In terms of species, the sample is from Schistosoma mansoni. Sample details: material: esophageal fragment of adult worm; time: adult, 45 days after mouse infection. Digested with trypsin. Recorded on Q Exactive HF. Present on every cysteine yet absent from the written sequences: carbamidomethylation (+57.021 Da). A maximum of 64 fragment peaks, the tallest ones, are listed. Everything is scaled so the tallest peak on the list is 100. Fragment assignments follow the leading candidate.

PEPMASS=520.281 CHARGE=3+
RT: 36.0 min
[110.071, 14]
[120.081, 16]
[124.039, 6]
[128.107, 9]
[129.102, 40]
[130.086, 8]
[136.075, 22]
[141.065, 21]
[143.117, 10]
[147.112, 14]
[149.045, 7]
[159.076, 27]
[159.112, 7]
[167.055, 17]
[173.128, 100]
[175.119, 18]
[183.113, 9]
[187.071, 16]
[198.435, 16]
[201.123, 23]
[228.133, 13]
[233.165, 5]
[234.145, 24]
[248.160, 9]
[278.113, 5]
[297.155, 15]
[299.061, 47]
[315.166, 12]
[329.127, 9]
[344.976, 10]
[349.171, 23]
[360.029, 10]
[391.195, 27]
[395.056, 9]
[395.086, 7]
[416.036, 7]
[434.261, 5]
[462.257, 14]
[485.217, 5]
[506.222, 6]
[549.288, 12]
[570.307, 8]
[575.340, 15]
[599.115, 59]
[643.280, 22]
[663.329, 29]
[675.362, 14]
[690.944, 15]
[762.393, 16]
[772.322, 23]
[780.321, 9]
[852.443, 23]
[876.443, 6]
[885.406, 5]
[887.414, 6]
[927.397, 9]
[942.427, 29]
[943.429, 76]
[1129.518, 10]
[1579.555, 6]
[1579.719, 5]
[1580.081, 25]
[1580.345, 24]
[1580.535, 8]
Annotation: 147.11 y1 +K, 248.16 y2 +T, 434.26 y4 +SV, 549.29 y5 +D, 663.33 y6 +N, 762.39 y7 +V, 876.44 y8 +N, 570.31 b5, 129.10 y1-H2O, 130.09 y1-NH3
Best hit: LKCPAINVNDSVTK (confidence 90%)
Modified residues: only the fixed ones
Share of listed intensity explained: 13%
Precursor neutral mass: 1557.821 Da
Order not fixed by the main ion series: L1-A5, S11-V12
Likely interfering peptide: TVLNSVGIEHDSER (3+), giving 175.12 y1, 201.12 b2, 391.20 y3, 506.22 y4, 643.28 y5, 772.32 y6, 885.41 y7, 942.43 y8